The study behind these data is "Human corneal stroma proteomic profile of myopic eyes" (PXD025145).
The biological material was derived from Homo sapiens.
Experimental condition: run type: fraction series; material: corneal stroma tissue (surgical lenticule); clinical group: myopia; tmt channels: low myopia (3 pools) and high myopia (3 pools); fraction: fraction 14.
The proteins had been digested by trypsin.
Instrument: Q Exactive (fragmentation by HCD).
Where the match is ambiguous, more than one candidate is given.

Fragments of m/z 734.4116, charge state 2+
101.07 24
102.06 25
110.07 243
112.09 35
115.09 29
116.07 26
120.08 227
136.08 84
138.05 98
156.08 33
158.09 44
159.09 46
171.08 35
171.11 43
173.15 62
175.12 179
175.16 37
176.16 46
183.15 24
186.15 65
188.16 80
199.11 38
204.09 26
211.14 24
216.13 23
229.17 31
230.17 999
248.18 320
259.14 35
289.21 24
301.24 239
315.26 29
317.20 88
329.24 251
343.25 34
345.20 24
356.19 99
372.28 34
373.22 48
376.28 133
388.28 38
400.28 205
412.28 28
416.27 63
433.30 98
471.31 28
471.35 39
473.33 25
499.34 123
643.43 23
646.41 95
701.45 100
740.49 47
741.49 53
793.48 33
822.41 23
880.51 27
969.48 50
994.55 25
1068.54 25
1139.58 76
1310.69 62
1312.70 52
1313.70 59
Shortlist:
1. (tmt)-VAVFFSNTPTR - very high, 99%
PTMs: a TMT 6/10/11-plex tag on the N-terminus
Molecular formula: C65[13C]4H107N16[15N]O18
Precursor mass error: +0.1 ppm
Intensity explained: 54%
Protein: Collagen alpha-3(VI) chain (COL6A3, P12111)
Position in protein: 2511-2521
Measured neutral mass: 1466.809 Da
Order not fixed by the main ion series: P9-T10
Explained peaks: imm(R-NH3) (112.09) | imm(F) (120.08) | y1-NH3 (158.09) | y1 (175.12) | intact tag (230.17) | y2-NH3 (259.14) | a1 (301.24) | b1 (329.24) | y3-NH3 (356.19) | a2 (372.28) | y3 (373.22) | b2 (400.28) | a3 (471.35) | b3 (499.34) | b4 (646.41) | b5 (793.48) | y7 (822.41) | b6 (880.51) | y8 (969.48) | b7 (994.55) | y9 (1068.54) | y10 (1139.58)